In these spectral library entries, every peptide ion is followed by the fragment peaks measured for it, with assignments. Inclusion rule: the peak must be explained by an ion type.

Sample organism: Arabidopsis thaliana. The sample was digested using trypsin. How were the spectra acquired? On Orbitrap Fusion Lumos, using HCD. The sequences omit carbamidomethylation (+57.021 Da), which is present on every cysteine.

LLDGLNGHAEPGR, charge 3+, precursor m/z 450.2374
110.071	28	immonium H
158.092	20	y1-NH3
175.118	53	y1
199.180	100	a2
227.175	22	b2
286.140	24	internal-LDG
312.165	14	y3-NH3
329.193	99	y3
333.669	26	y6(2+)
342.204	13	b3
362.178	14	y7(2+)
419.201	25	y8(2+)
458.234	28	y4
504.255	21	y10(2+)
529.272	84	y5
553.258	16	y11-NH3(2+)
561.767	39	y11(2+)
666.331	28	y6
723.352	45	y7
837.395	45	y8
Confidence in the match: 0.99

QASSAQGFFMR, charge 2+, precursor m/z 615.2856
120.081	57	immonium F
172.107	26	a2
175.119	59	y1
182.092	29	b2-H2O
200.102	16	b2
246.107	28	internal-ASS
453.229	25	y3
600.296	19	y4
606.285	64	parent-H2O(2+)
657.317	60	y5
785.377	62	y6
856.413	32	y7
943.448	30	y8
1030.477	100	y9
Confidence in the match: 0.90